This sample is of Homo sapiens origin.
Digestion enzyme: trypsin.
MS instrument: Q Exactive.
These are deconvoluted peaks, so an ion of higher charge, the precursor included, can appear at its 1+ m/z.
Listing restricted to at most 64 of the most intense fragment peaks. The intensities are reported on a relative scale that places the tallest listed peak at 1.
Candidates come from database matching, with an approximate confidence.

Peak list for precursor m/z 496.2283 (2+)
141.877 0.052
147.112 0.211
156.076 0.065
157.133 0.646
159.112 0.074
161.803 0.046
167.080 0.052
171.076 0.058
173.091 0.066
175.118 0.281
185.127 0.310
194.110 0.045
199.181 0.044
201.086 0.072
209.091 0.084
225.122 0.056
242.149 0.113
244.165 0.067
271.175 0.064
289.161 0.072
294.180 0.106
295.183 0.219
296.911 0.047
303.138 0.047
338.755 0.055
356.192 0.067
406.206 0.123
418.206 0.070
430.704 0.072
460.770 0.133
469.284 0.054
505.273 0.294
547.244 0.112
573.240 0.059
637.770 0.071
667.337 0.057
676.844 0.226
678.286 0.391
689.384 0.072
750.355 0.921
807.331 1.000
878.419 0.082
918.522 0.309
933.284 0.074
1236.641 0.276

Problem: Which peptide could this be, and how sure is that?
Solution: AIEMEENR
Estimated confidence: almost certain, 99%

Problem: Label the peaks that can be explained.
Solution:
ion	m/z
a2+	157.133
y1+	175.118
b2+	185.127
y2+	289.161
y3+	418.206
y4+	547.244
y5+	678.286
y6+	807.331

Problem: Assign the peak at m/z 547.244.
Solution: The peak at m/z 547.244 is y4+: the last 4 residues (EENR), charge 1+.

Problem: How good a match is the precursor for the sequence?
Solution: Theory gives m/z 496.2293; the error is then -2.0 ppm.

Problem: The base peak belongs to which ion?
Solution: m/z 807.331 is assigned as y6+, that is, the last 6 residues (EMEENR), charge 1+.

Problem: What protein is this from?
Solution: HAUS augmin-like complex subunit 6 (HAUS6, Q7Z4H7), residues 599 to 606.